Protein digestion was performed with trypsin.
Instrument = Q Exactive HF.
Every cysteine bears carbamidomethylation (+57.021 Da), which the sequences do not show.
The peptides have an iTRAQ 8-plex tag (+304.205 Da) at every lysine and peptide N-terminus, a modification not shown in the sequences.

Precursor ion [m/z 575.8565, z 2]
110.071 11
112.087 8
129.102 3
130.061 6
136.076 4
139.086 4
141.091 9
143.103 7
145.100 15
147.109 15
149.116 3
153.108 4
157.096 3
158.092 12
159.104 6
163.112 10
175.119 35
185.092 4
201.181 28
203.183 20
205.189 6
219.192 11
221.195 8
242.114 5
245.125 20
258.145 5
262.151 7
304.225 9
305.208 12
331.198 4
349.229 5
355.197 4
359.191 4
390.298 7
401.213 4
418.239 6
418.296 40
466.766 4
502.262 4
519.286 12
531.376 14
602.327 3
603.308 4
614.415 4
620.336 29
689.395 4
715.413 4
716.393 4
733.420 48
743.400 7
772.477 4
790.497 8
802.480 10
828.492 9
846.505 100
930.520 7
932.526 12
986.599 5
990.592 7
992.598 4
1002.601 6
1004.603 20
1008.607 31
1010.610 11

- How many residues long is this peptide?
  8 residues in total.

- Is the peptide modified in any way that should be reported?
  No, none.

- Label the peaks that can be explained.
  112.087 (imm R-NH3); 158.092 (y(1)-NH3); 175.119 (y(1)); 245.125 (y(2)-NH3); 258.145 (TGV internal); 262.151 (y(2)); 359.191 (TTGV internal); 390.298 (a(1)); 401.213 (y(4)-NH3); 418.239 (y(4)); 418.296 (b(1)); 502.262 (y(5)-NH3); 519.286 (y(5)); 531.376 (b(2)); 602.327 (y(6)-H2O); 603.308 (y(6)-NH3); 614.415 (b(3)-H2O); 620.336 (y(6)); 715.413 (y(7)-H2O); 716.393 (y(7)-NH3); 733.420 (y(7)); 790.497 (b(5))

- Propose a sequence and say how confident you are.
  1) LLTTGVSR: very strong

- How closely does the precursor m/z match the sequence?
  From the calculated m/z, 575.8585, an error of -3.5 ppm follows.